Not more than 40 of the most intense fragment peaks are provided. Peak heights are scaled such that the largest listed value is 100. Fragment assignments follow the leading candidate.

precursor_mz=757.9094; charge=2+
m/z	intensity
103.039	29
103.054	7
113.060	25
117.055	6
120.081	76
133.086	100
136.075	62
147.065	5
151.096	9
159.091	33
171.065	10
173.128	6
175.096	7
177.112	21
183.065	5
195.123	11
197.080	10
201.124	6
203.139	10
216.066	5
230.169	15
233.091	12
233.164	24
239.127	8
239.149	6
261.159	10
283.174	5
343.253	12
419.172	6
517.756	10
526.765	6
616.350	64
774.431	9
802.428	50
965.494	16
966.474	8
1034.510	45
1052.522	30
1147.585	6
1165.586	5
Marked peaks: y2 = 203.139; b1 = 343.253; b4 = 616.350; b5 = 802.428; b6 = 965.494; b7 = 1052.522; b7-H2O = 1034.510; b8-H2O = 1147.585; a5 = 774.431; int SI-CO = 173.128; int SI = 201.124; int IF-CO = 233.164; int IF = 261.159; Imm-F = 120.081; Imm-Y = 136.075; Imm-W = 159.091; intact tag = 230.169
Top candidate: [+229.1629]-ISGEWYSIFLA (99%)
Monoisotopic mass: 1513.8020 Da | Intensity explained: 60% | Backbone bonds with an ion: 6 of 10 | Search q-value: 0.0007 | Neutral mass: 1513.804 Da | Specificity: one end was not made by the enzyme | Order not shown by the fragments: S2-E4, I8-F9, L10-A11

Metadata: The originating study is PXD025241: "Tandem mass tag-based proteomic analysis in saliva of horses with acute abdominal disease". Sampled organism(s): Equus caballus. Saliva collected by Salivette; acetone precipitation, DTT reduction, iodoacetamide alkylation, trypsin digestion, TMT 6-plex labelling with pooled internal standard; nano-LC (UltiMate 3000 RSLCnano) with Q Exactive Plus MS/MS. Recorded for this sample: material: saliva; mixed conditions: acute abdominal disease and healthy horses with pooled internal standard. Proteolytic enzyme: trypsin. Analysis was carried out on Q Exactive Plus.